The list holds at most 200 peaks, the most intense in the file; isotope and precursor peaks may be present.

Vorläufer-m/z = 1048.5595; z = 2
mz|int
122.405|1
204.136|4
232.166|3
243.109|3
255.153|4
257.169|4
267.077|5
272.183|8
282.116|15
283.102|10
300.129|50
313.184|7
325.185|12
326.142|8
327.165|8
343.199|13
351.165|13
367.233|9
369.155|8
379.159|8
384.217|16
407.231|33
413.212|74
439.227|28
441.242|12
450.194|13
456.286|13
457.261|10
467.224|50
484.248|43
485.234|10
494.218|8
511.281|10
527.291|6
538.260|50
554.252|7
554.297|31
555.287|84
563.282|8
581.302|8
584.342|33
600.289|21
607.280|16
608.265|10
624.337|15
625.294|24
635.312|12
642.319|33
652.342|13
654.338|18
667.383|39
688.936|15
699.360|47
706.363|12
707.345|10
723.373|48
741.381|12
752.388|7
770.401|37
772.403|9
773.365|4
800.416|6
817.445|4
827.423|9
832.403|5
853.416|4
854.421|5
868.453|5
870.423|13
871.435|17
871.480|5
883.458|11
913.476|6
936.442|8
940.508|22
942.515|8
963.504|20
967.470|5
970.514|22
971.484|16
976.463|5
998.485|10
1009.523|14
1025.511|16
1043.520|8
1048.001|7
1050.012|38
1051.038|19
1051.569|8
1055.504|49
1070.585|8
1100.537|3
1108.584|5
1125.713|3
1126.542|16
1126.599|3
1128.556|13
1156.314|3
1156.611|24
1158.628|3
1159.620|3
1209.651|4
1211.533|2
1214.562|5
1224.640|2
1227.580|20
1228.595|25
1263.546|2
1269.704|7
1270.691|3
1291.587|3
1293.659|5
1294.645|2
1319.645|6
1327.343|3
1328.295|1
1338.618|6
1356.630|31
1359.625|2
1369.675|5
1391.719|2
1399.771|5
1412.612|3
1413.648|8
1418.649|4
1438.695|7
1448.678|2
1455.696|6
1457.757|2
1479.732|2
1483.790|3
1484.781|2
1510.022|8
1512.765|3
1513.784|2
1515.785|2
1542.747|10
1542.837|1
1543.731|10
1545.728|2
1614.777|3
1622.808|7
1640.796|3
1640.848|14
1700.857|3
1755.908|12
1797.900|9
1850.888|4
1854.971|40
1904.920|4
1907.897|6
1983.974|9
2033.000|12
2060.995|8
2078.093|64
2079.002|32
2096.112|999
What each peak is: 204.136 (y2 +GK), 600.289 (y5 +C[Carbamidomethyl]HV), 699.360 (y6 +V), 970.514 (y9 +TGI), 1156.611 (y11 +SV), 1269.704 (y12 +L), 1512.765 (y15 +GEG), 1640.848 (y16 +Q), 1854.971 (y18 +TL), 963.504 (y19(2+) +A), 343.199 (b4), 456.286 (b5 +L), 584.342 (b6 +Q), 770.401 (b8 +GE), 827.423 (b9 +G), 940.508 (b10 +L), 1126.599 (b12 +SV), 1051.569 (y10-H2O), 1622.808 (y16-H2O), 868.453 (y17-H2O(2+)), 325.185 (b4-H2O), 624.337 (b7-NH3), 752.388 (b8-H2O), 1009.523 (b11-H2O), 1108.584 (b12-H2O), 1209.651 (b13-H2O), 2096.112 (prec)
Candidate sequences: {"AVATLQGEGLSVTGIVC[Carbamidomethyl]HVGK": 0.90}
Calculated mass: 2095.1096 Da | Precursor mass error: -2.4 ppm | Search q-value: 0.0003 | From protein: Dehydrogenase/reductase SDR family member 4 (Dhrs4, Q99LB2) | Protein positions: 73-93 | Observed mass: 2095.104 Da

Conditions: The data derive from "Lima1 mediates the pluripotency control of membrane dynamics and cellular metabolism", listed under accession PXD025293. The sample was sourced from Mus musculus. Proteolysis was carried out with trypsin. Instrument for these spectra: timsTOF Pro. Fragments with a clear isotope pattern were recalculated as singly charged ions.